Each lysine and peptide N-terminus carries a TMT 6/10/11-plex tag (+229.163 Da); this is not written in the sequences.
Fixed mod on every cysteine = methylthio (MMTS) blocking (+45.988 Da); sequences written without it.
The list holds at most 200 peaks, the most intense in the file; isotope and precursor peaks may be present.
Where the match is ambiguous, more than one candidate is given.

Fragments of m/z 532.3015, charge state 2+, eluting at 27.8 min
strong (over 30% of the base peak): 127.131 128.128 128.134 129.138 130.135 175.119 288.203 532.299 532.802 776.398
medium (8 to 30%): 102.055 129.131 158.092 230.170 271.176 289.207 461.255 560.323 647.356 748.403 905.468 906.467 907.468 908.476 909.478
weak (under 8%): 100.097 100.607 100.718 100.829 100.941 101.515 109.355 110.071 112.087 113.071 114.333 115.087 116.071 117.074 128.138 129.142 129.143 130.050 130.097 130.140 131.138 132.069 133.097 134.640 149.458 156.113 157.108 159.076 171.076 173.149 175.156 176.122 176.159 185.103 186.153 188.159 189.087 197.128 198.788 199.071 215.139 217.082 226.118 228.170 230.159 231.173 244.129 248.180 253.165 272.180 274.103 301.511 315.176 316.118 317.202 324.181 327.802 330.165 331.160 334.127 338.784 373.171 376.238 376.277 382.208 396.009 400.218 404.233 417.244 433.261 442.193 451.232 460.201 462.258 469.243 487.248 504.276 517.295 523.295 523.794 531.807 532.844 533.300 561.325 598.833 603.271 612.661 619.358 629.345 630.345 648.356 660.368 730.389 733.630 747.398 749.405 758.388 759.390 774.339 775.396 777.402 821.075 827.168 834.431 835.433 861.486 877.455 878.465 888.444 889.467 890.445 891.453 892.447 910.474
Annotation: y1 +R = 175.119; y2 +I = 288.203; y3 +E = 417.244; y4 +S = 504.276; y6 +GV = 660.368; y7 +S = 747.398; b1 +S = 317.202; b2 +S = 404.233; b3 +G = 461.255; b4 +V = 560.323; b5 +S = 647.356; b6 +E = 776.398; y1-H2O = 157.108; y1-NH3 = 158.092; y2-NH3 = 271.176; y3-NH3 = 400.218; y4-NH3 = 487.248; y4-NH3++ = 244.129; b5-H2O = 629.345; b6-H2O = 758.388; a2 = 376.238; a3 = 433.261; a5 = 619.358; a6 = 748.403; precursor-H2O++ = 523.295; precursor++ = 532.299; internal SE-CO = 189.087; internal SE-H2O = 199.071; internal SE = 217.082; internal SEI = 330.165; internal SGVS = 331.160; internal GVSE = 373.171; immonium E = 102.055; immonium R-NH3 = 112.087; cleaved tag = 230.170; reporter = 127.131; reporter = 128.128; reporter = 128.134; reporter = 128.138; reporter = 129.131; reporter = 129.138; reporter = 129.142; reporter = 129.143; reporter = 130.135; reporter = 130.140; reporter = 131.138; y1 isotope = 176.122; cleaved tag isotope = 231.173; y2-NH3 isotope = 272.180; y2 isotope = 289.207; b3 isotope = 462.258; precursor-H2O++ isotope = 523.794; precursor++ isotope = 532.802; precursor++ 2nd isotope = 533.300; b4 isotope = 561.325; b5-H2O isotope = 630.345; b5 isotope = 648.356; a6 isotope = 749.405; b6-H2O isotope = 759.390; b6 isotope = 777.402
Likeliest peptide: SSGVSEIR - near certain, 99%
Chemical formula: C41[13C]4H79N12[15N]O16; Error: +1.1 ppm; Explained intensity: 80%; Bonds covered: 7 of 7; Measured neutral mass: 1062.588 Da; Peptide ends: one end was not made by the enzyme; Order taken from the database: none

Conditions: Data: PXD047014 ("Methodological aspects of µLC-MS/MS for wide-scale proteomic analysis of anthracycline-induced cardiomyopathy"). The sample originates from Oryctolagus cuniculus. Recorded for this sample: strain: New Zealand White; material: left ventricular myocardium; tmt channels: daunorubicin-treated and saline control, 3 animals each. The digestion used trypsin. Acquisition details: instrument Q Exactive, fragmentation HCD.